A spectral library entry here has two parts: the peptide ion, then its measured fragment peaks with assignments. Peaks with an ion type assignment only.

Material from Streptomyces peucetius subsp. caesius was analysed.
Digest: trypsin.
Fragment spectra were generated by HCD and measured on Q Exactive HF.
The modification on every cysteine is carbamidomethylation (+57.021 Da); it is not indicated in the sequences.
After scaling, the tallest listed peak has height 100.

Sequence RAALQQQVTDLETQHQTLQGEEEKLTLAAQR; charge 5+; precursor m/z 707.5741
257.1243 / 14 [internal QQ]
266.1237 / 5 [internal QH]
270.6665 / 28 [b5 2+]
299.1827 / 31 [b3]
316.1488 / 5 [internal VTD]
330.1672 / 7 [internal TDL]
334.6967 / 22 [b6 2+]
374.2162 / 8 [y3]
384.2720 / 21 [a4]
390.2098 / 6 [b7-NH3 2+]
398.7238 / 16 [b7 2+]
412.2672 / 100 [b4]
445.2515 / 18 [y4]
448.2592 / 10 [b8 2+]
450.7863 / 8 [y8 2+]
459.2107 / 7 [internal TDLE]
512.3302 / 15 [a5]
515.3038 / 6 [y9 2+]
523.3010 / 5 [b5-NH3]
540.3270 / 88 [b5]
558.3450 / 20 [y5]
640.3913 / 10 [a6]
659.3833 / 54 [y6]
668.3868 / 35 [b6]
672.8629 / 14 [y12 2+]
736.8879 / 12 [y13 2+]
768.4474 / 8 [a7]
772.4676 / 56 [y7]
796.4429 / 51 [b7]
808.4185 / 13 [y21 3+]
843.9512 / 8 [y15 2+]
846.7629 / 14 [y22 3+]
880.4578 / 28 [y23 3+]
899.4710 / 8 [y16-NH3 2+]
900.5573 / 12 [y8]
907.9761 / 8 [y16 2+]
908.4770 / 15 [y16 2+ M+1]
913.4645 / 7 [y24 3+]
966.4760 / 9 [b17-NH3 2+]
976.5112 / 14 [y17 2+]
977.0169 / 22 [y17 2+ M+1]
1029.5864 / 6 [y9]
1158.6554 / 8 [y10]
1344.7085 / 10 [y12]
How sure: 99%

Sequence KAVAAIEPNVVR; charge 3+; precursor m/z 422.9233
102.0555 / 56 [imm. E]
112.0882 / 8 [imm. R-NH3]
158.0911 / 7 [y1-NH3]
175.1192 / 64 [y1]
242.1504 / 17 [internal AVA]
257.1612 / 14 [y2-NH3]
274.1878 / 22 [y2]
284.1645 / 9 [y5-NH3 2+]
292.6795 / 28 [y5 2+]
299.2093 / 13 [b3]
311.1721 / 20 [internal PNV]
313.1876 / 7 [internal NVV]
355.2355 / 7 [internal VAAI]
356.2284 / 7 [y3-NH3]
370.2460 / 11 [b4]
373.2561 / 15 [y3]
410.2403 / 6 [internal PNVV]
441.2831 / 68 [b5]
470.2727 / 12 [y4-NH3]
487.2966 / 30 [y4]
554.3685 / 34 [b6]
567.3270 / 6 [y5-NH3]
584.3513 / 100 [y5]
683.4091 / 8 [b7]
695.3816 / 14 [y6-H2O]
How sure: 99%

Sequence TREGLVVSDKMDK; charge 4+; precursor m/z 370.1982
129.1022 / 100 [y1-H2O]
130.0861 / 16 [y1-NH3]
147.1128 / 27 [y1]
241.1296 / 32 [b2-NH3]
262.1407 / 23 [y2]
393.1797 / 30 [y3]
416.2220 / 31 [a4]
444.2189 / 63 [b4]
462.2025 / 21 [internal SDKM]
521.2733 / 42 [y4]
529.3108 / 75 [a5]
539.2934 / 21 [b5-H2O]
557.3044 / 98 [b5]
723.3330 / 85 [y6]
How sure: 99%